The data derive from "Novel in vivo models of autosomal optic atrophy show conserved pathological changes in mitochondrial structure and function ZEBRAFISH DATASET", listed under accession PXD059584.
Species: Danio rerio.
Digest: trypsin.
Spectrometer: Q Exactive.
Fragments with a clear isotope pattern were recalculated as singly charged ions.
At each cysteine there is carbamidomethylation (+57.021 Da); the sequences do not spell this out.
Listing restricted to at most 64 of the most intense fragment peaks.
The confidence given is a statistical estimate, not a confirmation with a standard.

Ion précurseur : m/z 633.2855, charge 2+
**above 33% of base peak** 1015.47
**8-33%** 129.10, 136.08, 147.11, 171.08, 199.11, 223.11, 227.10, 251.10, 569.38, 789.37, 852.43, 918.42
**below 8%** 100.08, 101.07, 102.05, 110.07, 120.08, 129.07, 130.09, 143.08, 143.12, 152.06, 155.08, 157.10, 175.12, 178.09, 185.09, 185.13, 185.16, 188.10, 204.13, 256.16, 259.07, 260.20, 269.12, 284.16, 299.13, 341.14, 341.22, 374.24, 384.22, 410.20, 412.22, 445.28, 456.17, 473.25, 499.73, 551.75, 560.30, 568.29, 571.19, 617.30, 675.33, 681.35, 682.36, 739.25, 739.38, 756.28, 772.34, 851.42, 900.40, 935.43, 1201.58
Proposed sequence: YSPENDDANIK, 0.99
Modifications: none
Elemental formula: C53H80N14O22
Precursor error: -0.6 ppm
Bonds covered: 10 of 10
Taxon: Danio rerio
Order not shown by the fragments: none
Annotated peaks: 147.11 -> y1, 260.20 -> y2, 374.24 -> y3, 445.28 -> y4, 560.30 -> y5, 675.33 -> y6, 789.37 -> y7, 918.42 -> y8, 1015.47 -> y9, 551.75 -> y10++, 251.10 -> b2, 129.10 -> y1-H2O, 130.09 -> y1-NH3, 900.40 -> y8-H2O, 499.73 -> y9-NH3++, 223.11 -> a2, 157.10 -> internal SP-CO, 185.09 -> internal SP, 199.11 -> internal PE-CO, 227.10 -> internal PE, 341.14 -> internal PEN, 456.17 -> internal PEND, 102.05 -> imm E, 136.08 -> imm Y